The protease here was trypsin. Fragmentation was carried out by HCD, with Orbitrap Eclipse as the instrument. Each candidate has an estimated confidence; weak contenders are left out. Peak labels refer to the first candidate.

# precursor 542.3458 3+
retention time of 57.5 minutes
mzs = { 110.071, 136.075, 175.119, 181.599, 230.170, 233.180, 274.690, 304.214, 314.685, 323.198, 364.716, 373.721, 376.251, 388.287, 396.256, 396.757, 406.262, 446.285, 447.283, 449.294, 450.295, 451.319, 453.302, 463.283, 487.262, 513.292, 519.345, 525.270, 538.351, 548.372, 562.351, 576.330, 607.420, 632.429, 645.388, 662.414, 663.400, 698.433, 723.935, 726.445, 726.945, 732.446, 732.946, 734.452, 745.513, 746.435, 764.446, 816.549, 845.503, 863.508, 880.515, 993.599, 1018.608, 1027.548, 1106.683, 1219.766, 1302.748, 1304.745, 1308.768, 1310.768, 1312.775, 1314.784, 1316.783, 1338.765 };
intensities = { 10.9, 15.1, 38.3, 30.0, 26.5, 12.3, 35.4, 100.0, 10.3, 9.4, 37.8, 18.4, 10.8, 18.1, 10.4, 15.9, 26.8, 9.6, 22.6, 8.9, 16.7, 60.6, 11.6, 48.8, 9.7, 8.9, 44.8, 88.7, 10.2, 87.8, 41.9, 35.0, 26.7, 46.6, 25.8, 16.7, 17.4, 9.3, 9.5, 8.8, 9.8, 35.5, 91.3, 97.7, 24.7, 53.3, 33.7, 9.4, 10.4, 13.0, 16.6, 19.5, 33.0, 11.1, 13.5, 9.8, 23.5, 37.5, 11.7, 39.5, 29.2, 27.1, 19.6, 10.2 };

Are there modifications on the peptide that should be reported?
Yes, the peptide bears a TMTpro tag on the N-terminus and a TMTpro tag on K8.

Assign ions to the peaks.
175.119 y1 +R | 607.420 y2 +K(+304.21) | 304.214 y2++ | 880.515 y5 +ASD | 993.599 y6 +L | 1106.683 y7 +I | 1219.766 y8 +I | 406.262 b1 +(+304.21)-T | 519.345 b2 +I | 632.429 b3 +I | 745.513 b4 +L | 816.549 b5 +A | 1018.608 b7 +SD

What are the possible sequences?
(+304.21)-TIILASDK(+304.21)R
Assignment confidence: very high
Not ruled out: none in contention

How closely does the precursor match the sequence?
Expected m/z 542.3462; deviation -0.8 ppm.